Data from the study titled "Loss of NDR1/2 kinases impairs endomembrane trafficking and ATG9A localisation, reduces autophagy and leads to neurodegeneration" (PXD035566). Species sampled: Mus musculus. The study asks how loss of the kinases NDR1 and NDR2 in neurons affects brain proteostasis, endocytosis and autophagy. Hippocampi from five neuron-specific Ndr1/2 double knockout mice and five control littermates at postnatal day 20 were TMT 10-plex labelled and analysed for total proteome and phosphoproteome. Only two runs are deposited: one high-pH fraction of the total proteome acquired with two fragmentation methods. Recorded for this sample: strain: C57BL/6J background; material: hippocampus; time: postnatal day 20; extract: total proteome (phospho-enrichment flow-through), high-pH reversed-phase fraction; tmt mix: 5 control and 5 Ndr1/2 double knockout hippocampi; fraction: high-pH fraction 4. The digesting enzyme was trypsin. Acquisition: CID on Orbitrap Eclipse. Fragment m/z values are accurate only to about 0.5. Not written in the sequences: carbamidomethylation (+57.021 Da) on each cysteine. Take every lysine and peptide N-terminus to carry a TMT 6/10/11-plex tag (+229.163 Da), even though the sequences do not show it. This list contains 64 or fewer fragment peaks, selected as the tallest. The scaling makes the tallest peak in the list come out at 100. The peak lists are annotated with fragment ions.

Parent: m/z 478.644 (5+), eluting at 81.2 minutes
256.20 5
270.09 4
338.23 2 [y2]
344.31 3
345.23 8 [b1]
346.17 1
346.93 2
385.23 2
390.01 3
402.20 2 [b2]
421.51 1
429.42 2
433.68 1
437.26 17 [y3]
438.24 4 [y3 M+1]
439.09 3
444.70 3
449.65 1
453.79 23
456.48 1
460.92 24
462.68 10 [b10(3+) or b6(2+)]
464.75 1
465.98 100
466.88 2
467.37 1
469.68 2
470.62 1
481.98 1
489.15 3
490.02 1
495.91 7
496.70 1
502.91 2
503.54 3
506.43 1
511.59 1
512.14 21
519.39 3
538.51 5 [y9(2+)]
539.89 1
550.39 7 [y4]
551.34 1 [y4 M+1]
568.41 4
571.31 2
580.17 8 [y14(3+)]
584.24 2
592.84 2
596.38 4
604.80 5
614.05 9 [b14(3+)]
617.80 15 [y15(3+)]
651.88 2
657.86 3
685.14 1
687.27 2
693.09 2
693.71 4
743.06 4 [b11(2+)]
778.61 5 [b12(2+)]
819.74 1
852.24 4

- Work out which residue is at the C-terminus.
  Residue: arginine (R).

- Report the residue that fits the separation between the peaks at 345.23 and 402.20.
  Observed difference: 56.97. Matching residue: glycine (G). Residue mass: 57.02.

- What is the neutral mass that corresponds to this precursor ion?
  The value is 2388.184 Da, the product of (m/z − 1.00728) and 5.

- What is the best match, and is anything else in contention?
  DGHLDRDEFAVAM[Oxidation]HLVYR - 99%

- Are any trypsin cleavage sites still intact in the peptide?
  Yes; the enzyme missed 1, after R6.

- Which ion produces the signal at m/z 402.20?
  The signal at m/z 402.20 is annotated b2: the first 2 residues (DG), charge 1+.

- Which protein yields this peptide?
  Epidermal growth factor receptor substrate 15-like 1 (Eps15l1, Q60902), residues 176 to 193.